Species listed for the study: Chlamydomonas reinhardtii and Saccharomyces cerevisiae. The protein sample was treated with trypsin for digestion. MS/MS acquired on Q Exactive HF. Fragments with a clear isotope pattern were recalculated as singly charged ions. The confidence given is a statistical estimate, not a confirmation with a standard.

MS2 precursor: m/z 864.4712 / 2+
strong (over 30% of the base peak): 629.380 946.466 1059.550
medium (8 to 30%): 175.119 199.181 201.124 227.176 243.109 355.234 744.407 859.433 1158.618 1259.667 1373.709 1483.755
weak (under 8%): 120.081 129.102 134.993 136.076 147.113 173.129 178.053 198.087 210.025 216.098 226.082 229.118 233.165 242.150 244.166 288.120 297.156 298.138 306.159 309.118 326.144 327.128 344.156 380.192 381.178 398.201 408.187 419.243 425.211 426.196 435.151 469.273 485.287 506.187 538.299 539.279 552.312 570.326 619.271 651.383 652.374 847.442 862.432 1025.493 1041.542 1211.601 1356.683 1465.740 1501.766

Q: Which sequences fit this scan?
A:
  LIQNTVLSDDPILMR - 0.99

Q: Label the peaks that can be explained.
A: 175.119 (y_1) | 306.159 (y_2) | 419.243 (y_3) | 629.380 (y_5) | 744.407 (y_6) | 859.433 (y_7) | 946.466 (y_8) | 1059.550 (y_9) | 1158.618 (y_10) | 1259.667 (y_11) | 1373.709 (y_12) | 1501.766 (y_13) | 227.176 (b_2) | 355.234 (b_3) | 469.273 (b_4) | 570.326 (b_5) | 1041.542 (y_9-H2O) | 1356.683 (y_12-NH3) | 1483.755 (y_13-H2O) | 552.312 (b_5-H2O) | 651.383 (b_6-H2O) | 199.181 (a_2) | 173.129 (int TV-CO) | 198.087 (int NT-H2O) | 201.124 (int TV) | 216.098 (int NT) | 242.150 (int IQ) | 243.109 (int QN) | 326.144 (int QNT-H2O) | 344.156 (int QNT)

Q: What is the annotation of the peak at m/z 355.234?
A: The peak at m/z 355.234 is the ion b_3, which here means the first 3 residues (LIQ), charge 1+.